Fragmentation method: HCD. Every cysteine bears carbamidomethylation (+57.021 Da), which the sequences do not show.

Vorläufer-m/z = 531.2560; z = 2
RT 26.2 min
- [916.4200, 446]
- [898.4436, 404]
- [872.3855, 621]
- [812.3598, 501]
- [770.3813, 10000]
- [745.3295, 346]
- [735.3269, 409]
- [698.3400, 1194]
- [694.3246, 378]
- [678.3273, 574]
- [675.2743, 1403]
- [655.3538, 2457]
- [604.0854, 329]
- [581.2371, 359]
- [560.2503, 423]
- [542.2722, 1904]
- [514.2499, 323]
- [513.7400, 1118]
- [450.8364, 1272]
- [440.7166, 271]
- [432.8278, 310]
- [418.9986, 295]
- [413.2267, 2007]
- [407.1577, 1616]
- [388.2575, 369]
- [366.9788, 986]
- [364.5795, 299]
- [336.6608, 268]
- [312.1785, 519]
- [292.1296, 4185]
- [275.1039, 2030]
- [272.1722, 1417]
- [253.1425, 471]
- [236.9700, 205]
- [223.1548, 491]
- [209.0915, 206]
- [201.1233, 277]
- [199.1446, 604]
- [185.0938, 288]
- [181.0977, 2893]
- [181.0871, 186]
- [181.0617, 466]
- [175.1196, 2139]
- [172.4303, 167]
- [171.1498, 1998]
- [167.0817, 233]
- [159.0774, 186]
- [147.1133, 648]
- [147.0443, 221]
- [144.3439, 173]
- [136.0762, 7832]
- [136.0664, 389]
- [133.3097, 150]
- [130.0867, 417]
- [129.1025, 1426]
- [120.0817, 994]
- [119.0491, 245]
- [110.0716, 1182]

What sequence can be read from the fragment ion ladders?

The precursor, m/z 531.2560 with charge state 2+, has neutral mass 1060.497 Da.

y series, C-terminal end first, starting from the mass of water plus a proton (19.018):
y1 175.1196: +156.1018 = R
y2 312.1785: +137.0589 = H
y3 413.2267: +101.0482 = T
y4 542.2722: +129.0455 = E
y5 655.3538: +113.0816 = L/I
y6 770.3813: +115.0275 = D
y7 898.4436: +128.0623 = Q
From the end of the y ladder to the whole peptide (MH+): 163.06 = Y

b ions, from the N-terminus, starting at a proton (1.007):
b2 292.1296: +291.1223 = possibly Q + Y (order not shown)
b3 407.1577: +115.0281 = D

The spectrum is assigned to YQDLETHR, calculated mass 1060.494 Da. Caveat: nothing in these steps tells L from I.

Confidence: confident
Peak assignments: 110.0716 = imm H; 136.0762 = imm Y; 175.1196 = y1; 275.1039 = b2-NH3; 292.1296 = b2; 312.1785 = y2; 407.1577 = b3; 413.2267 = y3; 440.7166 = y7-H2O(2+); 542.2722 = y4; 655.3538 = y5; 770.3813 = y6; 898.4436 = y7